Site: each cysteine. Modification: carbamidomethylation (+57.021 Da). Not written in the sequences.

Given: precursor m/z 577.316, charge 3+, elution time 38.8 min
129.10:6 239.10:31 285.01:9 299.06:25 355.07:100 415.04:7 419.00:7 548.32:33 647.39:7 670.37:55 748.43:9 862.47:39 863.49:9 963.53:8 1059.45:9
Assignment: RQAVTNPTNTVSGTKR [0.90]
Monoisotopic mass: 1728.9231 Da
Intensity explained: 43%
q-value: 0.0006
Observed mass: 1728.926 Da
Stretches of unproven order: R1-N6, S12-R16
Peaks accounted for: 548.32 [y5]; 647.39 [y6]; 670.37 [b6]; 748.43 [y7]; 862.47 [y8]; 963.53 [y9]

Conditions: The analysed material came from Arabidopsis thaliana. Experimental condition: material: purified mitochondria from flowers; dose: 100 mM KCl. Peptides were generated by digestion with trypsin. Run on Q Exactive.